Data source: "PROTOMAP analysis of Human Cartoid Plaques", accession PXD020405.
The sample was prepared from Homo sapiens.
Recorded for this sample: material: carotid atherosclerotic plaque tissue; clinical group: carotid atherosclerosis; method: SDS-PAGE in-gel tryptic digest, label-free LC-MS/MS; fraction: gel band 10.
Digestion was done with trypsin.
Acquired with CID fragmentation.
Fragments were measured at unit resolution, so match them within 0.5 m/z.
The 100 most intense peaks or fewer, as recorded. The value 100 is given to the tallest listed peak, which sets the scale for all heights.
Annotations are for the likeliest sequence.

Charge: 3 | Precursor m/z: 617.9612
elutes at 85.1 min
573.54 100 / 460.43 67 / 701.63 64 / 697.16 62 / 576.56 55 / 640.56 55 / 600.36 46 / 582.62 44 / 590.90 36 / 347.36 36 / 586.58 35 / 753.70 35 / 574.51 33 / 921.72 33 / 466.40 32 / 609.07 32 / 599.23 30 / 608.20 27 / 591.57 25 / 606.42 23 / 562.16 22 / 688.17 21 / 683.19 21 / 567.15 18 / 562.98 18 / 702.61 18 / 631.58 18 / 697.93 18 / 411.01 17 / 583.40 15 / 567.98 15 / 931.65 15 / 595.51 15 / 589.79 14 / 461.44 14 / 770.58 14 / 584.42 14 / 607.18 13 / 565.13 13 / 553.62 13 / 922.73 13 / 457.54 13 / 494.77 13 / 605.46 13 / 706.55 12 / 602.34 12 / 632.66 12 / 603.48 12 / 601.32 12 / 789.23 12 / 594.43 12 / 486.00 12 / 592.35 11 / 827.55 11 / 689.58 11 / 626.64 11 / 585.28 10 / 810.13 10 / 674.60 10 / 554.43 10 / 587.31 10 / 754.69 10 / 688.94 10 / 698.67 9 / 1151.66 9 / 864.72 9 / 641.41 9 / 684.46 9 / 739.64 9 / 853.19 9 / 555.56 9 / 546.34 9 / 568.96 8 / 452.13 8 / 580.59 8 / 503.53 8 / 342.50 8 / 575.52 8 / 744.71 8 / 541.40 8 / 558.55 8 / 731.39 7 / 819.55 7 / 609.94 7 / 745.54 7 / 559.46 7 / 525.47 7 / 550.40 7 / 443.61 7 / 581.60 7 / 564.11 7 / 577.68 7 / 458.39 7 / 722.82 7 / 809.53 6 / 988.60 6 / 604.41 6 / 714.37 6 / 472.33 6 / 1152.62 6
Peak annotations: 347.36: y3, 460.43: y4, 573.54: y5, 701.63: y6, 864.72: y7, 921.72: y8, 525.47: y9++, 809.53: y13++, 853.19: y14++, 466.40: b7++, 988.60: b8, 494.77: b8++, 1151.66: b9, 576.56: b9++, 640.56: b10++, 697.16: b11++, 753.70: b12++, 789.23: b13++, 574.51: y5 isotope, 702.61: y6 isotope, 922.73: y8 isotope, 1152.62: b9 isotope
Peptide: FSC[+57.0215]HC[+71.0371]PQGYQLLATR
ID confidence: favoured, 65%